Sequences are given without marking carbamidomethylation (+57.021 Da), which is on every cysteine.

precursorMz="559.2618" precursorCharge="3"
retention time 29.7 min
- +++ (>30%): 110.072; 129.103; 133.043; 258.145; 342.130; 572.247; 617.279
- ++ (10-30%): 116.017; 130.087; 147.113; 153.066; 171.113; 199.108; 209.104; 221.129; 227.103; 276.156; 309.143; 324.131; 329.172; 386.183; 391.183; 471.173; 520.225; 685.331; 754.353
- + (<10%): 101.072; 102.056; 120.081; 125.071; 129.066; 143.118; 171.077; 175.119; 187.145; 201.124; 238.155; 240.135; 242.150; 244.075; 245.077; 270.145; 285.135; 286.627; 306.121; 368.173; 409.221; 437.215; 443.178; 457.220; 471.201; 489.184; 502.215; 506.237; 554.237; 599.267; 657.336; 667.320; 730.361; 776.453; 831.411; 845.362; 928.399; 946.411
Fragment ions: 147.113 is y1, 276.156 is y2, 391.183 is y3, 520.225 is y4, 617.279 is y5, 309.143 is y5++, 730.361 is y6, 831.411 is y7, 386.183 is b3, 457.220 is b4, 572.247 is b5, 286.627 is b5++, 685.331 is b6, 845.362 is b7, 946.411 is b8, 129.103 is y1-H2O, 130.087 is y1-NH3, 258.145 is y2-H2O, 502.215 is y4-H2O, 599.267 is y5-H2O, 368.173 is b3-H2O, 554.237 is b5-H2O, 667.320 is b6-H2O, 928.399 is b8-H2O, 221.129 is a2, 657.336 is a6, 199.108 is int PE-CO, 209.104 is int HA, 227.103 is int PE, 245.077 is int ED, 285.135 is int FH, 324.131 is int HAD, 342.130 is int PED, 437.215 is int HADI, 471.173 is int PEDE, 471.201 is int FHAD, 102.056 is imm. E, 110.072 is imm. H, 120.081 is imm. F, 133.043 is imm. C(cam)
Proposed sequence: TFHADICTLPEDEK (confidence 99%)
PTMs: only the fixed ones | Monoisotopic mass: 1674.7559 Da | Error: +4.5 ppm | Backbone bonds with an ion: 11 of 13 | Taxon: Equus caballus | Measured neutral mass: 1674.764 Da | Peptide ends: one end was not made by the enzyme | Order not fixed by the main ion series: T1-H3

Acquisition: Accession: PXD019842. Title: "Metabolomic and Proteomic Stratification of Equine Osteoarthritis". Taxonomy: Equus caballus. Recorded for this sample: material: synovial fluid; extract: native (no depletion). The protease used was trypsin. Instrument | Q Exactive.